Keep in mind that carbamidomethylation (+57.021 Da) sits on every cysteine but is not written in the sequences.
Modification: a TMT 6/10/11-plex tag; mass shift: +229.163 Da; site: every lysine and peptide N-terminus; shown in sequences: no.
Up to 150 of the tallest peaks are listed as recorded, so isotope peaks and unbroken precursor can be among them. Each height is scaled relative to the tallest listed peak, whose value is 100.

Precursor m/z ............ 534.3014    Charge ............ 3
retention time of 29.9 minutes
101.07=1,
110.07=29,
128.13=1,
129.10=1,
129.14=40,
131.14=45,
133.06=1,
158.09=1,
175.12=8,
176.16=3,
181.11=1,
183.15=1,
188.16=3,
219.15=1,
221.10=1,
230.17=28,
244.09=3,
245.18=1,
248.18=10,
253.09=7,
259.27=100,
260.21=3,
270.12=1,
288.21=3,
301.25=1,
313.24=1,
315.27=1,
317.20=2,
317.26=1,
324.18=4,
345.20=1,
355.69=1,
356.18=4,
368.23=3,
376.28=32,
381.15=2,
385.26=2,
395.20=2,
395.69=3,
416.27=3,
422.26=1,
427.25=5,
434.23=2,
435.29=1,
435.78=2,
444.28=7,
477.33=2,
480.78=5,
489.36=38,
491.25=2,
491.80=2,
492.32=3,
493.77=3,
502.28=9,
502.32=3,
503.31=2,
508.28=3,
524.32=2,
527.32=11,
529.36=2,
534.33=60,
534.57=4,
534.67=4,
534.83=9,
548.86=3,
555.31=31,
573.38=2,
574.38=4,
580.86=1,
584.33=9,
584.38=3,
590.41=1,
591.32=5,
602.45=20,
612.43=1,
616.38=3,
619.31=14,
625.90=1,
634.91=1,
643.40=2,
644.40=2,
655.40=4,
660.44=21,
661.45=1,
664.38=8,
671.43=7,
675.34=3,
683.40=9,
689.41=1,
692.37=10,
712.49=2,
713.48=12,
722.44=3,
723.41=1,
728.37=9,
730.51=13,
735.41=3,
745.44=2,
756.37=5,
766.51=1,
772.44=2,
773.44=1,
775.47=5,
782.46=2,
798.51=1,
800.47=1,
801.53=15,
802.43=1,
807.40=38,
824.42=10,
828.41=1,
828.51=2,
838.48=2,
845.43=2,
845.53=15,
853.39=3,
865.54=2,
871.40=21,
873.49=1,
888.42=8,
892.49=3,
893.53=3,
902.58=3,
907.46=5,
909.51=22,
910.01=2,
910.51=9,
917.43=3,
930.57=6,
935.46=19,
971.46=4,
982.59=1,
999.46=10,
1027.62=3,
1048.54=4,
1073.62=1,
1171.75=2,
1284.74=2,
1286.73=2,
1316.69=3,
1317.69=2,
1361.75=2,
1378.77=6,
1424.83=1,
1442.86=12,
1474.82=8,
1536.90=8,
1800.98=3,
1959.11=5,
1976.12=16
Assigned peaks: immonium Q at 101.07, immonium H at 110.07, reporter ion at 128.13, reporter ion at 129.14, reporter ion at 131.14, tag ion at 230.17, y2^2+ at 245.18, y1 at 376.28, internal QHD at 381.15, b3-CH4SO at 427.25, b2 at 434.23, y2 at 489.36, b3 at 491.25, y6^2+ at 491.80, b4-CH4SO at 555.31, a4 at 591.32, y3 at 602.45, b4 at 619.31, b5-CH4SO at 692.37, y4-H2O at 712.49, y4-NH3 at 713.48, a5 at 728.37, y4 at 730.51, b5 at 756.37, b6-CH4SO at 807.40, y5-NH3 at 828.51, y5 at 845.53, b6-H2O at 853.39, b6 at 871.40, b7-CH4SO at 935.46, a7 at 971.46, y6 at 982.59, b7 at 999.46, b8-CH4SO at 1048.54
Suggested sequence: GM[Oxidation]GQHDQLLK
Probability: 0.99
Molecular formula: C63[13C]8H119N17[15N]2O20S
Precursor error: +0.9 ppm
Matched intensity: 44%
Bonds covered: 8 of 9
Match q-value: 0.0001
Organism: Bacillus subtilis

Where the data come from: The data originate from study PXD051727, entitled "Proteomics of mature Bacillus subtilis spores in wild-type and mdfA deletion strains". Derived from Bacillus subtilis PY79. Conditions of this sample: strain: PY79; material: mature spores; extract: high pH reversed-phase peptide fraction; fraction: 4. The sample was digested using trypsin. Data acquired on Orbitrap Fusion.